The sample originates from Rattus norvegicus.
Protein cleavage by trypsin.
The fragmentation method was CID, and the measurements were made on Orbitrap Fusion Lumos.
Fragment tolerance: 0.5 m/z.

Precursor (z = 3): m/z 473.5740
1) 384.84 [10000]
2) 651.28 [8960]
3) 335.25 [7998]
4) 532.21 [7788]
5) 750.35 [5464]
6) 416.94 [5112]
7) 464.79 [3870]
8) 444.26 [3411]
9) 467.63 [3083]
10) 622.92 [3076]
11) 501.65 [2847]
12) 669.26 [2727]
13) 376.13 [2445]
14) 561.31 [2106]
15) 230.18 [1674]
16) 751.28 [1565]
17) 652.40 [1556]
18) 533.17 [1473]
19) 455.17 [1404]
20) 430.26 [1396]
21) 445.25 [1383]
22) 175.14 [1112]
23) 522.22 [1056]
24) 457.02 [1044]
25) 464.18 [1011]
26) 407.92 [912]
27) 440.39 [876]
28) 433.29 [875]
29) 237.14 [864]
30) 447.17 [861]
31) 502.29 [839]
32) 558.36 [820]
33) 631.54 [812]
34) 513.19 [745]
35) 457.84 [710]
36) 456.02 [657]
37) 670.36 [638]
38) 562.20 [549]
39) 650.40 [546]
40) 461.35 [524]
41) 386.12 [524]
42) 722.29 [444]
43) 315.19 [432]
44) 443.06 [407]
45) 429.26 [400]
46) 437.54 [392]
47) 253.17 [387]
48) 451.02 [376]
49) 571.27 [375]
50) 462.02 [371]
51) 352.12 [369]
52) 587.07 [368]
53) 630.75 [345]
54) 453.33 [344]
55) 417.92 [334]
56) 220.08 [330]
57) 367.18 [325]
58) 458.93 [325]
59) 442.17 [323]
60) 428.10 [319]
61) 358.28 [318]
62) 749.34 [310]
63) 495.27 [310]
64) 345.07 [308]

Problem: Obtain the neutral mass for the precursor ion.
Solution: It comes to 1417.700 Da, via (m/z − 1.00728) × 3.

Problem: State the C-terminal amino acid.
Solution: R, that is, arginine.

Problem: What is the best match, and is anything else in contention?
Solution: (+229.16)-YEEVHDLER 0.99

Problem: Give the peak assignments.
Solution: [(175.14, "y1"), (335.25, "y5++"), (384.84, "y6++"), (444.26, "b5++"), (467.63, "prec-H2O+++"), (501.65, "b6++"), (522.22, "b2"), (532.21, "y4"), (533.17, "y4 isotope"), (558.36, "b7++"), (622.92, "b8++"), (651.28, "b3"), (652.40, "b3 isotope"), (669.26, "y5"), (670.36, "y5 isotope"), (750.35, "b4"), (751.28, "b4 isotope")]

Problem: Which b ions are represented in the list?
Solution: b2, b3, b4, b5, b6, b7 and b8.

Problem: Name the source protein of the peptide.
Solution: Nucleosome assembly protein 1-like 4 (Nap1l4, Q5U2Z3), residues 85 to 93 (shared; other genes: 3).

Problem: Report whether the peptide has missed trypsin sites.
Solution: No site was missed.